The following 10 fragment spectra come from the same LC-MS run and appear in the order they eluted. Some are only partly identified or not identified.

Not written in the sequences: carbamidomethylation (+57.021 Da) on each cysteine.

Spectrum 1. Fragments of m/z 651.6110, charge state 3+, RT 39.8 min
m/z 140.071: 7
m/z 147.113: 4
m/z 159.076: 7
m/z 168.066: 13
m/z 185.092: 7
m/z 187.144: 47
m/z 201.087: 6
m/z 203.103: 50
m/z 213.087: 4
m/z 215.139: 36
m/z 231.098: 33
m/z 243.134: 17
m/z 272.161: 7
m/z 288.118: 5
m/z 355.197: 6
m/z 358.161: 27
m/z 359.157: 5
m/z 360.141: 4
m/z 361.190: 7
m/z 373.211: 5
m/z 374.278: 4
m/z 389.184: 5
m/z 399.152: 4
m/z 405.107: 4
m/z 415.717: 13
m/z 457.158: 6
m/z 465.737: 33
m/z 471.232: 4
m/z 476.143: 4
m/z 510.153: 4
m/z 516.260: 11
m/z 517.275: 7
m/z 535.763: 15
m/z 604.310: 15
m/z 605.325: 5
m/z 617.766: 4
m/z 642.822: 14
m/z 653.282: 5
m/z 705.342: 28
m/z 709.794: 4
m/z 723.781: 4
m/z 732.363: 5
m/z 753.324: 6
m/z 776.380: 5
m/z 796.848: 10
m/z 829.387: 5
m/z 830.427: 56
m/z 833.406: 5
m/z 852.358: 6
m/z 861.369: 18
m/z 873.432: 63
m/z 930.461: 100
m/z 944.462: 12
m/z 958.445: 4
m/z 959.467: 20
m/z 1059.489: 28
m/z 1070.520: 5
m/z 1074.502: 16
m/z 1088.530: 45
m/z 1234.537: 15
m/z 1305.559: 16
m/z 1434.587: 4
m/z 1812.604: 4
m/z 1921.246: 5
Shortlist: unidentified
Observed mass: 1951.811 Da

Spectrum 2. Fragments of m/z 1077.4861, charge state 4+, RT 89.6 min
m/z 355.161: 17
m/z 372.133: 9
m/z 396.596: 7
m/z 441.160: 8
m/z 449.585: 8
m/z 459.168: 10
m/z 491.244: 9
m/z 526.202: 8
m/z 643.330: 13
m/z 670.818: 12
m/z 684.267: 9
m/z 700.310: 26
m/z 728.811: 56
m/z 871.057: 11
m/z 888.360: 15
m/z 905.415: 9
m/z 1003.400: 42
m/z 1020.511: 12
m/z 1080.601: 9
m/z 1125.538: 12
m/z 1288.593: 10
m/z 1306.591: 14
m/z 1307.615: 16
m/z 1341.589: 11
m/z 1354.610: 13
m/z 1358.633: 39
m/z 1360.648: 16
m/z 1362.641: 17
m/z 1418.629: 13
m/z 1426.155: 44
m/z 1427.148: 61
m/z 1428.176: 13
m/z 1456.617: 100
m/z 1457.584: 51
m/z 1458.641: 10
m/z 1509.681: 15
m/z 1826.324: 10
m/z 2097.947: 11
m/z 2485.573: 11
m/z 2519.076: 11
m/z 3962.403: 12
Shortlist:
  GPIQTLGHTDESASDKGPTQMPCNSLQPEQVDSFQSS[Phospho]PR [40%]
  GPIQTLGHTDESASDKGPTQMPCNSLQPEQVDSFQS[Phospho]SPR [15%]
  something unlisted [45%]
The site of the modification is ambiguous.
Observed mass: 4305.915 Da
Annotation (first sequence): 355.161 [internal-QPE]; 372.133 [internal-PCN]; 459.168 [internal-PCNS]; 526.202 [y4]; 700.310 [internal-PCNSLQ]; 728.811 [y12^2]; 888.360 [y7]; 905.415 [y8-98]; 1020.511 [b10]; 1307.615 [b13]; 1358.633 [y12-98]; 1426.155 [b27^2]; 1456.617 [y12]; 1509.681 [b15]

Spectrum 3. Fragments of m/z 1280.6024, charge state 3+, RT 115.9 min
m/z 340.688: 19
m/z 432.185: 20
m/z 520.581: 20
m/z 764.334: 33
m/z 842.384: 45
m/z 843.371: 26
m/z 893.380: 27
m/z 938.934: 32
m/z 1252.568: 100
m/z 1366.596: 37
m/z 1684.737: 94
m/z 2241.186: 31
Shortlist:
  VADAFSPASVDNQLNAQLAAGNPGYNPYVECQDSVR selected as M+2 [50%]
  something unlisted [50%]
Observed mass: 3838.785 Da (M+2 peak)
Annotation: 432.185 [internal-NPGY]; 764.334 [y6]; 842.384 [y14^2]; 893.380 [y7]; 1252.568 [y10]; 1366.596 [y11]

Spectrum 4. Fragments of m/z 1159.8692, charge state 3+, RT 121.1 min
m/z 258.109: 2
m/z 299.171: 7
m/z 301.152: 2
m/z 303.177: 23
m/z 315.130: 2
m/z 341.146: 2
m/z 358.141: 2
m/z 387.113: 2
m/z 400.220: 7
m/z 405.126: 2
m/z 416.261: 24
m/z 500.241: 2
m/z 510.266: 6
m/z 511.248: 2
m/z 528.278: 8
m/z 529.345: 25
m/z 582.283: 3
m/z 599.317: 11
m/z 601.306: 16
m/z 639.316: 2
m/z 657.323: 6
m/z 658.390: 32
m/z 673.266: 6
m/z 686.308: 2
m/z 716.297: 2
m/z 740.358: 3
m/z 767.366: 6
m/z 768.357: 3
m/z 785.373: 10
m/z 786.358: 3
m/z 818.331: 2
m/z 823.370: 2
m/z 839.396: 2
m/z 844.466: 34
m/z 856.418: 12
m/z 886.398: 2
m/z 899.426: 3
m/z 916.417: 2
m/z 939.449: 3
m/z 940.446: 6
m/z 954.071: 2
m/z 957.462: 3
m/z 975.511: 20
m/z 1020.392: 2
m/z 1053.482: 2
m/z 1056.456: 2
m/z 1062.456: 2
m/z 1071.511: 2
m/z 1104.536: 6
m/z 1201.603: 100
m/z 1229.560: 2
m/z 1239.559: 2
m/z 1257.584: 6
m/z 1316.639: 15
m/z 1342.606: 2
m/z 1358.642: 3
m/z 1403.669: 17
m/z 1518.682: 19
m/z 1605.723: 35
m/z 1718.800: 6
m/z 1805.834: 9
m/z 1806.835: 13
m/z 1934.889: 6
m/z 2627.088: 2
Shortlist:
  VAQTQAGEATGGWTGQESLSDSDPEMWELLQR [75%]
  something unlisted [25%]
Observed mass: 3476.586 Da
Annotation: 258.109 [internal-QE]; 299.171 [b3]; 301.152 [internal-AQT]; 303.177 [y2]; 315.130 [internal-GQE]; 358.141 [internal-PEM]; 400.220 [b4]; 405.126 [internal-SDSD]; 416.261 [y3]; 510.266 [b5-18]; 511.248 [b5-17]; 528.278 [b5]; 529.345 [y4]; 582.283 [b6-17]; 599.317 [b6]; 601.306 [y9^2]; 639.316 [b7-17]; 658.390 [y5]; 673.266 [internal-PEMWE]; 767.366 [b8-18]; 768.357 [b8-17]; 785.373 [b8]; 839.396 [b9-17]; 844.466 [y6]; 856.418 [b9]; 939.449 [b10-18]; 940.446 [b10-17]; 957.462 [b10]; 975.511 [y7]; 1053.482 [b12-18]; 1071.511 [b12]; 1104.536 [y8]; 1201.603 [y9]; 1239.559 [b13-18]; 1257.584 [b13]; 1316.639 [y10]; 1358.642 [b14]; 1403.669 [y11]; 1518.682 [y12]; 1605.723 [y13]; 1718.800 [y14]; 1805.834 [y15]; 1806.835 [y15 13C]; 1934.889 [y16]

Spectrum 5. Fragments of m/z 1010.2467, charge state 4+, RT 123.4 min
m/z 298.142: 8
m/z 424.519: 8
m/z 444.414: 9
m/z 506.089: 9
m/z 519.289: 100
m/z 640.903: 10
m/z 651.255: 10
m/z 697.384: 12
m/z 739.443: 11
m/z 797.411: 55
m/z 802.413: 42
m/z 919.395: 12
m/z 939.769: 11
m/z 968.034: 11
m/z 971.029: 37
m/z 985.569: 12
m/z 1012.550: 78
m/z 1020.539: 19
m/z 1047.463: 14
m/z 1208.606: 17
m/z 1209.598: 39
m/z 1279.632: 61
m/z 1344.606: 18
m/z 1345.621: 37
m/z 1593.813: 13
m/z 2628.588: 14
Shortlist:
  HQPSGPWEQPAEPAFIQTALPCPPCQVPIPVECLGK selected as M+2 [55%]
  something unlisted [45%]
Observed mass: 4036.958 Da (M+2 peak)
Annotation: 298.142 [internal-PAE]; 797.411 [y14^2]; 802.413 [y7]; 1012.550 [y9]; 1047.463 [b9]; 1344.606 [b12]; 1345.621 [b12 13C]; 1593.813 [y14]

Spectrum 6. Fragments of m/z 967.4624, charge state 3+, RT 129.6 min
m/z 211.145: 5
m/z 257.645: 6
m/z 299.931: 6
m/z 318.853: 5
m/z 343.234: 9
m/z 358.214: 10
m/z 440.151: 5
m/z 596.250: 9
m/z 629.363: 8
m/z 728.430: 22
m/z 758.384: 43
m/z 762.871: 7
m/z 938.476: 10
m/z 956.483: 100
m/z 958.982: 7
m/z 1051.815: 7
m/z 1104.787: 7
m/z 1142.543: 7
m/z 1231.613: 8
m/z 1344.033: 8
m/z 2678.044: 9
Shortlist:
  PLFISAVQDCEYTFSWPTPSACPVK [90%]
Modified residues: only the fixed ones; Calculated monoisotopic mass: 2899.3561 Da; Precursor mass error: +3.2 ppm; Organism: Mus musculus; Observed mass: 2899.365 Da
Annotation: 211.145 [b2]; 343.234 [y3]; 358.214 [b3]; 629.363 [b6]; 728.430 [b7]; 758.384 [y7]; 938.476 [y9-18]; 956.483 [y9]

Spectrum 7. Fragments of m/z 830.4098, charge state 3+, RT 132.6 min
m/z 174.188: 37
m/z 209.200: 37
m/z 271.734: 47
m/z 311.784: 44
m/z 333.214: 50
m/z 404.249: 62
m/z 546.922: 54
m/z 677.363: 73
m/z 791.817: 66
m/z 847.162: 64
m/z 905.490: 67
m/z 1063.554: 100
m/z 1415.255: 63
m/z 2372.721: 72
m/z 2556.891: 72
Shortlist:
  QYLNEAFQAGAMTCLICIASVK selected as M+1 [60%]
  something unlisted [40%]
Observed mass: 2488.208 Da (M+1 peak)
Annotation: 333.214 [y3]; 404.249 [y4]; 677.363 [y6]; 1063.554 [y9]

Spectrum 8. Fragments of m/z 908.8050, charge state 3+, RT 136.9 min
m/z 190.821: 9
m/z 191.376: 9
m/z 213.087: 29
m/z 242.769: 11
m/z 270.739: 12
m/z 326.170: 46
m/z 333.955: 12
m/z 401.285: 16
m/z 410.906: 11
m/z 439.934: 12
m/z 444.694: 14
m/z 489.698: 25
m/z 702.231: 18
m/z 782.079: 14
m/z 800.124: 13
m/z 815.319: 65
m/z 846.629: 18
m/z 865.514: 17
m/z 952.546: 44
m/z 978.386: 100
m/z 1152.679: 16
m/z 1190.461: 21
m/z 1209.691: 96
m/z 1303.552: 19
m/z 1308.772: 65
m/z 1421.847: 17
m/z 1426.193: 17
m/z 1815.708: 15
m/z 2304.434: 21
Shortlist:
  M[Oxidation]DVDE[Dehydrated]NLYPDLLVGSLSDHIVLLR [15%]
  M[Oxidation]D[Dehydrated]VDENLYPDLLVGSLSDHIVLLR [10%]
  M[Oxidation]DVD[Dehydrated]ENLYPDLLVGSLSDHIVLLR [10%]
  something unlisted [65%]
The site of the modification is ambiguous.
Observed mass: 2723.393 Da
Annotation (first sequence): 213.087 [internal-PD]; 326.170 [internal-PDL]; 401.285 [y3]; 702.231 [b6]; 815.319 [b7]; 865.514 [y7]; 952.546 [y8]; 978.386 [b8]; 1152.679 [y10]; 1190.461 [b10]; 1209.691 [y11]; 1303.552 [b11]; 1308.772 [y12]; 1421.847 [y13]

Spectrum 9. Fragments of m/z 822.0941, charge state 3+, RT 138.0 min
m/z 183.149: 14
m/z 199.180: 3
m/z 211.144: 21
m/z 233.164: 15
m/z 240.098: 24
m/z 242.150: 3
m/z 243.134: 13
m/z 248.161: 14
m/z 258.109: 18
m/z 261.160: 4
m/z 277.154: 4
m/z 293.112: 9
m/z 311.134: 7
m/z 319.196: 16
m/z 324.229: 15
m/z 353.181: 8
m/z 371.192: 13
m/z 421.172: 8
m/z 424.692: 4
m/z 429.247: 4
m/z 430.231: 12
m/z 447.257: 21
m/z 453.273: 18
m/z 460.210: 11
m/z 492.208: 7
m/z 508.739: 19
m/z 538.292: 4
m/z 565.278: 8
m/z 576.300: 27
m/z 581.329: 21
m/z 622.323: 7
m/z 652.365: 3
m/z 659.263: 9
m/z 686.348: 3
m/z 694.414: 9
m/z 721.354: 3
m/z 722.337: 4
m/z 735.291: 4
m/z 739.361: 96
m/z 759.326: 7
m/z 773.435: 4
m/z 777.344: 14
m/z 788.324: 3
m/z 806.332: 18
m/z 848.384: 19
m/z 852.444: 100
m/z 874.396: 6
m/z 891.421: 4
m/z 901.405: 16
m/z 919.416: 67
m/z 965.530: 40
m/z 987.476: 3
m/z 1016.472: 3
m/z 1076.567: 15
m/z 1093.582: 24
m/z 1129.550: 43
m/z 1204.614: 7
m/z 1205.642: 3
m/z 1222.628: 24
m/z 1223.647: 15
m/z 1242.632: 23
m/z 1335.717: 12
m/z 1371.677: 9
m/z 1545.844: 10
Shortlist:
  IFGESDQAAPLIEQLIYEQATK [75%]
  something unlisted [25%]
Observed mass: 2463.260 Da
Annotation: 183.149 [internal-PL-28]; 211.144 [internal-PL]; 233.164 [a2]; 240.098 [internal-EQ-18]; 242.150 [internal-QL]; 243.134 [internal-IE]; 248.161 [y2]; 258.109 [internal-EQ]; 261.160 [b2]; 277.154 [internal-IY]; 293.112 [internal-YE]; 319.196 [y3]; 324.229 [internal-PLI]; 353.181 [internal-IEQ-18]; 371.192 [internal-IEQ]; 421.172 [internal-YEQ]; 429.247 [y4-18]; 430.231 [y4-17]; 447.257 [y4]; 453.273 [internal-PLIE]; 492.208 [internal-YEQA]; 538.292 [y9-18^2]; 576.300 [y5]; 581.329 [internal-PLIEQ]; 694.414 [internal-PLIEQL]; 721.354 [y6-18]; 722.337 [y6-17]; 739.361 [y6]; 759.326 [b7-18]; 773.435 [y13^2]; 777.344 [b7]; 848.384 [b8]; 852.444 [y7]; 891.421 [a9]; 901.405 [b9-18]; 919.416 [b9]; 965.530 [y8]; 1016.472 [b10]; 1076.567 [y9-17]; 1093.582 [y9]; 1129.550 [b11]; 1204.614 [y10-18]; 1222.628 [y10]; 1242.632 [b12]; 1335.717 [y11]; 1371.677 [b13]; 1545.844 [y13]

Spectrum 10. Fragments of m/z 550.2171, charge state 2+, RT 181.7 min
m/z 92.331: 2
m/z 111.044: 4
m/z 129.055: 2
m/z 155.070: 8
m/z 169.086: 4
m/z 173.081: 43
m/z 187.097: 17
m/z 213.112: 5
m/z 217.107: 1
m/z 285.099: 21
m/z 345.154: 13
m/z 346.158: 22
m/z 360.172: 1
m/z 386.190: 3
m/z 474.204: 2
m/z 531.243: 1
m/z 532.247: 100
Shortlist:
  IACEEEFSD [35%]
  something unlisted [65%]
Observed mass: 1098.420 Da
Annotation: 345.154 [b3]; 474.204 [b4]

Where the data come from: The sample comes from Mus musculus. Ten commonly used mouse syngeneic tumor models were characterised by proteomics, alongside genomics and transcriptomics, to compare them with human tumors for immuno-oncology model selection. Cells grown in vitro and tumors grown in immunocompetent strain-matched mice were split into membrane-enriched and soluble fractions. These runs are membrane fractions, one per model. Conditions of this sample: strain: 4T1; tumor type: breast cancer; extract: membrane-enriched fraction. Proteins were cut into peptides with trypsin. These are HCD spectra acquired on Q Exactive.